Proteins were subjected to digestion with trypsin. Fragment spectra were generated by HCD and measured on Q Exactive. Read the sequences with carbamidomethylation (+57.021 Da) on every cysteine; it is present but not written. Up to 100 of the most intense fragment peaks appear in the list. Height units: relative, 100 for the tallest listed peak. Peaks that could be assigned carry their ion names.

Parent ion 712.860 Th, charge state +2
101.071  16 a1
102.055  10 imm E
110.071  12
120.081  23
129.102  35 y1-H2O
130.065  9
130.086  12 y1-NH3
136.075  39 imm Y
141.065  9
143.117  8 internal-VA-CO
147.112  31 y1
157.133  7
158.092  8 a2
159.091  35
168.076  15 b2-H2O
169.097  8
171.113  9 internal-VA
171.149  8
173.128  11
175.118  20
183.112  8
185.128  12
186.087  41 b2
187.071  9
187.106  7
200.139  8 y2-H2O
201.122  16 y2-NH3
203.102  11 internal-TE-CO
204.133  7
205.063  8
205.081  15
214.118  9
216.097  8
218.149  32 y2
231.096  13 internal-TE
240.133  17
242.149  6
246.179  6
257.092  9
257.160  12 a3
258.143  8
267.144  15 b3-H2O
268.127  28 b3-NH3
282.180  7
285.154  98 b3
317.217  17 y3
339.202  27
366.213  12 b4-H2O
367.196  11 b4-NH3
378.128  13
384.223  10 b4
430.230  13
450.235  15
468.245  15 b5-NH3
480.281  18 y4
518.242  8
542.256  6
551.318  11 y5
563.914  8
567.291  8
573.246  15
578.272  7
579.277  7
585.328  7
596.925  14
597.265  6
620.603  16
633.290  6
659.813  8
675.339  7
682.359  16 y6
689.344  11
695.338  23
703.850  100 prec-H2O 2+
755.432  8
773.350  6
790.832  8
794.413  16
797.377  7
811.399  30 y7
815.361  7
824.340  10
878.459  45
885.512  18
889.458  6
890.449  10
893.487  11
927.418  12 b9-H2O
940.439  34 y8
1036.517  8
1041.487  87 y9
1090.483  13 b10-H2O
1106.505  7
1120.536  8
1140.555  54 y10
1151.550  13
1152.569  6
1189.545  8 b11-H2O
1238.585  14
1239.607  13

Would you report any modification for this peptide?
None to report.

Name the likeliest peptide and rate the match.
QGVVTEEMAYVAK - secure, 99%

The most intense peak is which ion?
That peak, m/z 703.850, is prec-H2O 2+: the whole peptide after loss of water.

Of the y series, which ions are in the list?
y1, y2, y3, y4, y5, y6, y7, y8, y9 and y10.